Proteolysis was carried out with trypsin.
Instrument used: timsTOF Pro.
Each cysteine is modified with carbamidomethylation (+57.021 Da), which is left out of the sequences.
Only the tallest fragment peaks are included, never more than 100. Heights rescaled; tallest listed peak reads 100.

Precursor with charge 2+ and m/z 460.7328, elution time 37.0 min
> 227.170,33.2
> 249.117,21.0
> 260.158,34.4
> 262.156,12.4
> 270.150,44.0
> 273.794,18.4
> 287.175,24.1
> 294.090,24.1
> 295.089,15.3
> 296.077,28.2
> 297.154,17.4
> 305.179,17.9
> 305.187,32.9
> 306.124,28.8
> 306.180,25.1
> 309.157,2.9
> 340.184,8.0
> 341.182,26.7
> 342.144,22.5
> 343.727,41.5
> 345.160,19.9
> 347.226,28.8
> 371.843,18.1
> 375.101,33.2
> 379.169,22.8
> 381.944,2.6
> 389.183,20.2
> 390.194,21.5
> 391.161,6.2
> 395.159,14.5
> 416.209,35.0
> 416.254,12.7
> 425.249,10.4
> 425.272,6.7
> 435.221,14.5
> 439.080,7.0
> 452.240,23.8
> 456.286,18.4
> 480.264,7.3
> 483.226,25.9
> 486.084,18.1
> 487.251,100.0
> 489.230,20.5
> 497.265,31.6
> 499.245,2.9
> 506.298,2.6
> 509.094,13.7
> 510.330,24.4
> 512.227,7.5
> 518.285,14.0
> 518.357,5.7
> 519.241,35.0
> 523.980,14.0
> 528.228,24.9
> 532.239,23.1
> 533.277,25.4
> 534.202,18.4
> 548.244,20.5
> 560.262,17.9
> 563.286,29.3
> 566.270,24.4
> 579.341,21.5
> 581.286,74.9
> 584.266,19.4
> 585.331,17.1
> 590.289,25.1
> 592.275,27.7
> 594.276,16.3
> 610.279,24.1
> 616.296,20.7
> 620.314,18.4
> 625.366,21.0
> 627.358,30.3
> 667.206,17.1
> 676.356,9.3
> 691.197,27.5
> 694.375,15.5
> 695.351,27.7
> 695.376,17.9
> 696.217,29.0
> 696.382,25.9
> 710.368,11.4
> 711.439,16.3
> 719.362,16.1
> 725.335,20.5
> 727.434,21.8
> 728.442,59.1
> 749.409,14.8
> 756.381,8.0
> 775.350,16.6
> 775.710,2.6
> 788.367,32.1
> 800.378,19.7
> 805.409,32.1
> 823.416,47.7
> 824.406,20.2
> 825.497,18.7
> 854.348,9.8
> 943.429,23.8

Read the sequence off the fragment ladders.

For the precursor at m/z 460.7328 in charge state 2+, the neutral mass is 919.451 Da.

y ions, from the C-terminus, starting at water plus a proton (19.018):
y ion 305.179: +286.161 = a gap, not read here
y ion 581.286: +276.107 = a gap that could be E + F
y ion 694.375: +113.089 = L/I
y ion 823.416: +129.041 = E
Final y -> MH+: 97.04 = P

b series, N-terminal residue first, counted from a proton (1.007):
b ion 340.184: +339.177 = a gap, not read here
b ion 487.251: +147.067 = F
b ion 616.296: +129.045 = E
Remaining mass between the last b ion and MH+ - H2O: 286.15 = a gap, not read here

The steps fix PELFE{286.161}, where a mass stands for residues that they leave open. Mass does not tell L from I, so L stands for either.

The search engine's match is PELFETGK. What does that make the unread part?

286.161: TGK, 286.164 by calculation
The whole peptide comes to 919.465 Da, against 919.451 measured.

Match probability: 0.98
Fragment annotation: 287.175 y3-H2O+, 305.179 y3+, 340.184 b3+, 416.209 y4-H2O+, 487.251 b4+, 563.286 y5-H2O+, 581.286 y5+, 616.296 b5+, 676.356 y6-H2O+, 694.375 y6+, 805.409 y7-H2O+, 823.416 y7+